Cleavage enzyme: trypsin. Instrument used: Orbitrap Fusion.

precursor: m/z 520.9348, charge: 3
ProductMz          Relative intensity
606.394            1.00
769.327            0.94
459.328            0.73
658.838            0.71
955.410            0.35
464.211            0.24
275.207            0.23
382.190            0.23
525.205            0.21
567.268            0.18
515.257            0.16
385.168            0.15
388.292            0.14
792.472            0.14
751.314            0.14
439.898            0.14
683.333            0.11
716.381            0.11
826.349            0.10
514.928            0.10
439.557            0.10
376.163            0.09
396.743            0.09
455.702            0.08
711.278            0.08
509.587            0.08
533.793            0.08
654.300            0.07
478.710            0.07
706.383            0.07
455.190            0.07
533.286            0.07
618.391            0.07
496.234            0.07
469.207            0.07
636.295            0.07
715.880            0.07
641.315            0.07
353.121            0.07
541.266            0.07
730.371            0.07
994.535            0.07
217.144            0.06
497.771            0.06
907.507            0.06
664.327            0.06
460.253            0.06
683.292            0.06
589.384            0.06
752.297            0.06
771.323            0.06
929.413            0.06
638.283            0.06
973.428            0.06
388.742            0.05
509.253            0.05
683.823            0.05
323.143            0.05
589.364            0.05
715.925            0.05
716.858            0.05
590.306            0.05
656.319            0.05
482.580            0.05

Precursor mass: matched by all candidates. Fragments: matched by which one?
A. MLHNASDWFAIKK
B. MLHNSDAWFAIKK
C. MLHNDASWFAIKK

A, peptide MLHNASDWFAIKK.

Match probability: 99%
Ions assigned:
y2 275.207
y3 388.292
y4 459.328
y5 606.394
y6 792.472
y6(2+) 396.743
y7 907.507
y8 994.535
y8(2+) 497.771
y9(2+) 533.286
y10(2+) 590.306
y11(2+) 658.838
b3 382.190
b4 496.234
b5 567.268
b6 654.300
b7 769.327
b7(2+) 385.168
b8 955.410
y5-NH3 589.364
y12-H2O(2+) 706.383
b6-H2O 636.295
b7-H2O 751.314
b7-NH3 752.297
b7-H2O(2+) 376.163
b8-H2O(2+) 469.207
prec-H2O(3+) 514.928
prec-NH3(3+) 515.257
internal-HNA 323.143